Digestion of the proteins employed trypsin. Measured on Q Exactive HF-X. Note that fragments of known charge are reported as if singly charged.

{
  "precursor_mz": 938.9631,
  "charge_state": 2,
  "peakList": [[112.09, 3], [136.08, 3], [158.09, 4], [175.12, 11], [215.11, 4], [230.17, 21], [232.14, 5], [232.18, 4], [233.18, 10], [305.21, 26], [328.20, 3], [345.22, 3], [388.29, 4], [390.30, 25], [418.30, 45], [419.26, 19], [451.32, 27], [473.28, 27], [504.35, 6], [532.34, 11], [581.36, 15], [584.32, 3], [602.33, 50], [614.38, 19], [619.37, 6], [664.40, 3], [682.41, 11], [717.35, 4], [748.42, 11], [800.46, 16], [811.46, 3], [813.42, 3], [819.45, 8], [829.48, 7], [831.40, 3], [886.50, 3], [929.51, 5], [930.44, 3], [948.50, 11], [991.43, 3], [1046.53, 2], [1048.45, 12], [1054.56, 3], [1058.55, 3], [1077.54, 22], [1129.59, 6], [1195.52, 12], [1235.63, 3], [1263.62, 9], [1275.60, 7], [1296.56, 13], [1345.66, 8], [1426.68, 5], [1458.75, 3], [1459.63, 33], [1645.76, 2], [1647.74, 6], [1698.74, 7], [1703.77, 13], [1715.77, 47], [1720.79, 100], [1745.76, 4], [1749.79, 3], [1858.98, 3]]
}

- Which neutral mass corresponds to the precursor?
  That works out to 1875.912 Da: (m/z − 1.00728) × 2.

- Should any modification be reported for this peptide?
  Yes. Reportable: a TMTpro tag on the N-terminus and carbamidomethylation on C6.

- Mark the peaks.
  175.12 = y1 | 232.14 = y2 | 345.22 = y3 | 473.28 = y5 | 602.33 = y6 | 717.35 = y7 | 831.40 = y8 | 991.43 = y9 | 1048.45 = y10 | 1195.52 = y11 | 1296.56 = y12 | 1459.63 = y13 | 418.30 = b1 | 581.36 = b2 | 682.41 = b3 | 829.48 = b4 | 886.50 = b5 | 1046.53 = b6 | 1275.60 = b8 | 158.09 = y1-NH3 | 215.11 = y2-NH3 | 328.20 = y3-NH3 | 584.32 = y6-H2O | 664.40 = b3-H2O | 811.46 = b4-H2O | 390.30 = a1 | 112.09 = imm. R-NH3 | 136.08 = imm. Y | 305.21 = cleaved tag

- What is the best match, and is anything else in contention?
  {"(tmtpro)-IYTFGC(cam)NDEGALGR": "99%"}